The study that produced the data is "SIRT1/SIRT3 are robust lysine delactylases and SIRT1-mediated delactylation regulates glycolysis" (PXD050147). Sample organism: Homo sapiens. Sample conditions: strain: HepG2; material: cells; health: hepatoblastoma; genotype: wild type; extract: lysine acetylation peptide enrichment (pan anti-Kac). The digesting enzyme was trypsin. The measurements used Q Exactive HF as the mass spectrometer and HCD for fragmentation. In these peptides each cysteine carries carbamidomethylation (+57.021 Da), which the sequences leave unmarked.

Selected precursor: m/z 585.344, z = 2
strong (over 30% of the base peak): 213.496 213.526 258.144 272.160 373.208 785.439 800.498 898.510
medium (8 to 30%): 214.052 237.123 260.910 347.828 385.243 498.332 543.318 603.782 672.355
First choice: TK(ac)LIEGLPEK
P(correct): 98%
Alternatives: nothing close
Mods: acetylation on K2
Cleavages seen: 5 of 9
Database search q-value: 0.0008
Source protein: Large ribosomal subunit protein mL37 (MRPL37, Q9BZE1)
Observed mass: 1168.673 Da
Matched peaks:
y2-H2O	258.144
b2	272.160
y3	373.208
b3	385.243
b4	498.332
y5	543.318
y6	672.355
y7	785.439